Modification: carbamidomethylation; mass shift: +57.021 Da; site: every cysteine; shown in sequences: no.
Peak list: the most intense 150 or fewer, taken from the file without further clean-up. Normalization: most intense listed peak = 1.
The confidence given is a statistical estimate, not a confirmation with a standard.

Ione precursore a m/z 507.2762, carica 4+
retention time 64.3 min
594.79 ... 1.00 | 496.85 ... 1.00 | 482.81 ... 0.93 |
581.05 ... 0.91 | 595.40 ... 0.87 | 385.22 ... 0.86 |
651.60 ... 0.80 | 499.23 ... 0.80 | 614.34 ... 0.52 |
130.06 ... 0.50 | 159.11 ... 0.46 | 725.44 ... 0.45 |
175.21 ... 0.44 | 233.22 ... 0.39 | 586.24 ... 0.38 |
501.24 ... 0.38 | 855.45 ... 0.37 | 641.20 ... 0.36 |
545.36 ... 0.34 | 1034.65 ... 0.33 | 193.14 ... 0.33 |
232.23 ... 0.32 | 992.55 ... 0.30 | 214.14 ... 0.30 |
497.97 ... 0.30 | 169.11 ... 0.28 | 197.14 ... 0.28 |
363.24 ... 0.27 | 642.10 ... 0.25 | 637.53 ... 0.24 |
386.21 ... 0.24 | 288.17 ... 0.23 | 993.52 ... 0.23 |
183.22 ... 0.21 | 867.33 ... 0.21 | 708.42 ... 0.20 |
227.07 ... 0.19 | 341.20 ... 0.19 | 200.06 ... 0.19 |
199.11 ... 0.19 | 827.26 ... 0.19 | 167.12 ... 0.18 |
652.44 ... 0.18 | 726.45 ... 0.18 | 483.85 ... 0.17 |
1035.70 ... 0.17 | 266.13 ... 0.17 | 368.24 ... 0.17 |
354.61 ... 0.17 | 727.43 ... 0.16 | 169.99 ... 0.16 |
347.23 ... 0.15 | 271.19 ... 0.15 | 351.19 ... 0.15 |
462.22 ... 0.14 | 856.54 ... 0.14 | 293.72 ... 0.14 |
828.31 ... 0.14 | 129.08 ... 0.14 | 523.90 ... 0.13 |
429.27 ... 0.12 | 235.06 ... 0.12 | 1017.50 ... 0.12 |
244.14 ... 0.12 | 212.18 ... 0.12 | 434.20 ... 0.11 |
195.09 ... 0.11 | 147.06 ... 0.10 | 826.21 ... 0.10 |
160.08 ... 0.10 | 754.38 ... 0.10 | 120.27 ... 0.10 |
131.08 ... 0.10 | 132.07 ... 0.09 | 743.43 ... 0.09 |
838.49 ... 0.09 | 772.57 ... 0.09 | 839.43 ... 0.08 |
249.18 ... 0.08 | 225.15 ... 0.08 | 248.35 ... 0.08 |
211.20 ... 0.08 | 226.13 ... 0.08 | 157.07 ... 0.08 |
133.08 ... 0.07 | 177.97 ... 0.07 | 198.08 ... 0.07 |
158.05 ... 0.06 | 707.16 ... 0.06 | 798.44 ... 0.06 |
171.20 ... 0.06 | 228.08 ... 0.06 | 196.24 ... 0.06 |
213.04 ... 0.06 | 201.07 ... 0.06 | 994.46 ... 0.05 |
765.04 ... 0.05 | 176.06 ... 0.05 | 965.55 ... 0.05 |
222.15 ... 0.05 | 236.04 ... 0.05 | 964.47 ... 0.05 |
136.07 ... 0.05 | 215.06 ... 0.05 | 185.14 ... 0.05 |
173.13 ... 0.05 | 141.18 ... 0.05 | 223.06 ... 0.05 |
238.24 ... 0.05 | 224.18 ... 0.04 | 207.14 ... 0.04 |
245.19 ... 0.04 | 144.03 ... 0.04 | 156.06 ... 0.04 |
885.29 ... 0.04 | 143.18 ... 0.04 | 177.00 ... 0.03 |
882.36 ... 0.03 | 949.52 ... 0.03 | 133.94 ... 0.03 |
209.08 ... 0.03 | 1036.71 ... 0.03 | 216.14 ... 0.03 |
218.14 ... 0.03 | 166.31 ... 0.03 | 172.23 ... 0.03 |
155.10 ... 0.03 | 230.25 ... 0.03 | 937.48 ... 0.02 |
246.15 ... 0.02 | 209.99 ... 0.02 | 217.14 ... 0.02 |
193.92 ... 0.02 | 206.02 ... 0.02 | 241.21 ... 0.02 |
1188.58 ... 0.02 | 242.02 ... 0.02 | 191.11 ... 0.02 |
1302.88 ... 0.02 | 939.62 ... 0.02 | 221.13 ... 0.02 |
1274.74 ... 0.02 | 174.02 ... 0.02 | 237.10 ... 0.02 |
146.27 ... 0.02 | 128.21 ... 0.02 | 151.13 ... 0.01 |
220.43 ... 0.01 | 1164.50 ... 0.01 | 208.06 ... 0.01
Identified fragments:
175.21	y1
288.17	y2
385.22	y3
193.14	y3(2+)
499.23	y4
725.44	y6
363.24	y6(2+)
838.49	y7
1034.65	y9
434.20	y12(3+)
707.16	y13(2+)
501.24	b5
614.34	b6
798.44	b8
855.45	b9
992.55	b10
496.85	b10(2+)
545.36	b11(2+)
1188.58	b12
594.79	b12(2+)
651.60	b13(2+)
271.19	y2-17
368.24	y3-17
708.42	y6-17
244.14	a2
386.21	y3 13C
726.45	y6 13C
856.54	b9 13C
993.52	b10 13C
1035.70	y9 13C
Proposed sequence: DRDGGLLAGHPVIPENPLR (confidence 0.99)
Precursor error: +0.1 ppm; Explained intensity: 41%; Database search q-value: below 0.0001; Protein: Choloylglycine hydrolase, putative (MSMEG_5454, A0R3F5); Neutral mass: 2025.076 Da

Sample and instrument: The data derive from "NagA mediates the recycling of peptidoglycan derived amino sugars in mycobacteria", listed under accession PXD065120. This one is from Mycolicibacterium smegmatis. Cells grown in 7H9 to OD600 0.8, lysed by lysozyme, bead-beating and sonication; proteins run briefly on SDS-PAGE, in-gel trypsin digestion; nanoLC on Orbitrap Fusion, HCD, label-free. Sample details: material: whole cells; medium: Middlebrook 7H9; time: mid-exponential phase (OD600 0.8); genotype: nagA deletion mutant. Cleaved with trypsin. These spectra were measured on Orbitrap Fusion. Fragment masses are of low resolution, good to about 0.5 m/z.